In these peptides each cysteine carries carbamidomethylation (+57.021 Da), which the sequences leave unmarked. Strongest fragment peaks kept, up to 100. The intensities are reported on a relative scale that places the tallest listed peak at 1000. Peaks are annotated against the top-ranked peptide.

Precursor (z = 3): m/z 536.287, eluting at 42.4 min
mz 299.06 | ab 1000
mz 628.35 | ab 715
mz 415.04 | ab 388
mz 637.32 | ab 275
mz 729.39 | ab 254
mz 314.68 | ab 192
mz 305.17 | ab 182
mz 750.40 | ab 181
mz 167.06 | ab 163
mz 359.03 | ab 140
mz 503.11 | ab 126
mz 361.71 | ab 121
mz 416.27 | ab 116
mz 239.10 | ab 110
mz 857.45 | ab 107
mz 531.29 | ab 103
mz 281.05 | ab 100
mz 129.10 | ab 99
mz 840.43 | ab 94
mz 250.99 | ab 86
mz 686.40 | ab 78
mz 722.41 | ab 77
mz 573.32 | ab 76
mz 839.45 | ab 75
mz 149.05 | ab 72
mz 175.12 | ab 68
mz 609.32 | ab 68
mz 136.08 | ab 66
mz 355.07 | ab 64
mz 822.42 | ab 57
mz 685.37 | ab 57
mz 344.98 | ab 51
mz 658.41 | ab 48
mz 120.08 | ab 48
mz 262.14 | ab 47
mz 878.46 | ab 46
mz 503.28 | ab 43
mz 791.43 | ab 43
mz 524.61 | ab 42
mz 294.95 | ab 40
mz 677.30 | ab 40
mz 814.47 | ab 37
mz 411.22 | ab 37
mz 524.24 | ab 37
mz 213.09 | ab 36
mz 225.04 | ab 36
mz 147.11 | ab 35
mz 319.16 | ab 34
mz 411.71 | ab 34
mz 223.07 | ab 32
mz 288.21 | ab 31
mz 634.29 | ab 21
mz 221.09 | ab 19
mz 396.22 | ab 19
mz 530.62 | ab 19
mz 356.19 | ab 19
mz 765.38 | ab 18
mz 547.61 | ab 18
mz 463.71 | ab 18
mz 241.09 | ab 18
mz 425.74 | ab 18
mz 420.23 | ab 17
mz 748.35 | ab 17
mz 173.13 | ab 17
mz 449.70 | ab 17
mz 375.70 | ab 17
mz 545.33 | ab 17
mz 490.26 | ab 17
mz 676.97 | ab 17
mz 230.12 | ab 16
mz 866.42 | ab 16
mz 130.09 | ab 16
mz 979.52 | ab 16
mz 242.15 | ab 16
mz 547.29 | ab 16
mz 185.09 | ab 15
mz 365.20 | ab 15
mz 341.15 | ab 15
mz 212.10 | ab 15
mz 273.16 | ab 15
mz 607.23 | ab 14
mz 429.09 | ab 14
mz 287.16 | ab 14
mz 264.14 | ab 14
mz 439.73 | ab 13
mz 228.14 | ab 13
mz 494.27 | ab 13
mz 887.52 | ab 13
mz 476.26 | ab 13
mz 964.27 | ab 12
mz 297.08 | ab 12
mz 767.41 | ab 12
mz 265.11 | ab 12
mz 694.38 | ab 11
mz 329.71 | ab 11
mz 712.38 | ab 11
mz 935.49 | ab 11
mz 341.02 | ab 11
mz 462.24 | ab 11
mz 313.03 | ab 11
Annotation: 136.08 [Imm-Y], 175.12 [y1], 288.21 [y2], 314.68 [y5^2], 319.16 [b5^2], 341.15 [internal-PDQ], 356.19 [y6-H2O^2], 365.20 [y6^2], 375.70 [b6^2], 416.27 [y3], 420.23 [y7-H2O^2], 439.73 [b7^2], 490.26 [b8^2], 524.24 [b4], 530.62 [p-NH3^3], 531.29 [y4], 573.32 [b5-CH4SO], 609.32 [a5], 628.35 [y5], 637.32 [b5], 686.40 [b6-CH4SO], 722.41 [y12^2], 729.39 [y6], 750.40 [b6], 814.47 [b7-CH4SO], 839.45 [y7-H2O], 840.43 [y7-NH3], 857.45 [y7], 878.46 [b7], 979.52 [b8]
Plausible peptides:
1) YRM[Oxidation]GLIQTPDQLR	firm
Calculated mass: 1605.8297 Da
Bond coverage: 10 of 12
Protein's organism: Homo sapiens
Observed mass: 1605.839 Da

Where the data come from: organism=Homo sapiens. Protein digestion was performed with trypsin. Peptide fragmentation: HCD.